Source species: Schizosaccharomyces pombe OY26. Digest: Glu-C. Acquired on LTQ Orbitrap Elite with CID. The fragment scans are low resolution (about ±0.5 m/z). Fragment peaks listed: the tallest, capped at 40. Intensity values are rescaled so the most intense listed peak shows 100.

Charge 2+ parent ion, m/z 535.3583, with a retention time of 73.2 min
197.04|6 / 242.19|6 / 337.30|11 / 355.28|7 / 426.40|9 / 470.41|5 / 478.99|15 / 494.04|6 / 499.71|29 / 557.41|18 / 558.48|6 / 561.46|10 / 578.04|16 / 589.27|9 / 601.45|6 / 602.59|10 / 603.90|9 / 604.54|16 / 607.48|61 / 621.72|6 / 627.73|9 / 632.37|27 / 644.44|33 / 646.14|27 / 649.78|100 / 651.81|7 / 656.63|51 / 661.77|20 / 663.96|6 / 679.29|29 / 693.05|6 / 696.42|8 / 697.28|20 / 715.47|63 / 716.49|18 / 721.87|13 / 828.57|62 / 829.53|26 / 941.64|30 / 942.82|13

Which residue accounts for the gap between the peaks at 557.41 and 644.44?
A gap of 87.03 fits serine (S), residue mass 87.03.

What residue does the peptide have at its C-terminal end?
It is leucine or isoleucine (L/I).

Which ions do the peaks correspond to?
557.41 = y5, 644.44 = y6 +S, 715.47 = y7 +A, 828.57 = y8 +I, 941.64 = y9 +L, 242.19 = b2 +KL, 355.28 = b3 +I, 426.40 = b4 +A, 337.30 = b3-H2O, 558.48 = y5 iso1, 716.49 = y7 iso1, 829.53 = y8 iso1, 942.82 = y9 iso1

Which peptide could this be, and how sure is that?
1) KLIASGVIRL - 98%